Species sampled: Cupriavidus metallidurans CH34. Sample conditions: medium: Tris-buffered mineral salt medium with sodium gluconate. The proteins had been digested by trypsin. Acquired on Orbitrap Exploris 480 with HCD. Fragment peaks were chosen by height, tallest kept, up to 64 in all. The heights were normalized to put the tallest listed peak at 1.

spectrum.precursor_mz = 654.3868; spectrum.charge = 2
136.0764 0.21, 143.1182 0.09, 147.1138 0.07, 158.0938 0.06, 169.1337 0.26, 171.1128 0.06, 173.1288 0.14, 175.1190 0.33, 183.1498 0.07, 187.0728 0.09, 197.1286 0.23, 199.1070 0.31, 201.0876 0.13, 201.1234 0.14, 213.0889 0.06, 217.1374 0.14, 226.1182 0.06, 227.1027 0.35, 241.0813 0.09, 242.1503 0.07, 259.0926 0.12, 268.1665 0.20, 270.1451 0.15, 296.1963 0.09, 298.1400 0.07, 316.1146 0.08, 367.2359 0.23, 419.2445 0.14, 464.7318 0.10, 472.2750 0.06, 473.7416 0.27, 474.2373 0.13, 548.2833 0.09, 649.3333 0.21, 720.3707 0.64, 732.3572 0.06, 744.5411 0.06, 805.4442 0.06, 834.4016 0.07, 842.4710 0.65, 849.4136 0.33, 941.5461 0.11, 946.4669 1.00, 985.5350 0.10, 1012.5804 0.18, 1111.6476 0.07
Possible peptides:
#1 VPVAVPSQLLER, 0.90
Chemical formula: C59H102N16O17
Precursor mass error: -1.4 ppm
Intensity explained: 29%
Cleavages seen: 5 of 11
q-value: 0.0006
Source protein: Cation/multidrug efflux system outer membrane porin (Rmet_0511, Q1LR29)
Protein positions: 283-294
Organism: Cupriavidus metallidurans
Stretches of unproven order: V1-P2, P6-E11
Identified fragments: y1-NH3 = 158.0938; a2 = 169.1337; y1 = 175.1190; b2 = 197.1286; internal PVA = 268.1665; b3 = 296.1963; b4 = 367.2359; y7 = 842.4710; y8 = 941.5461; y9 = 1012.5804; y10 = 1111.6476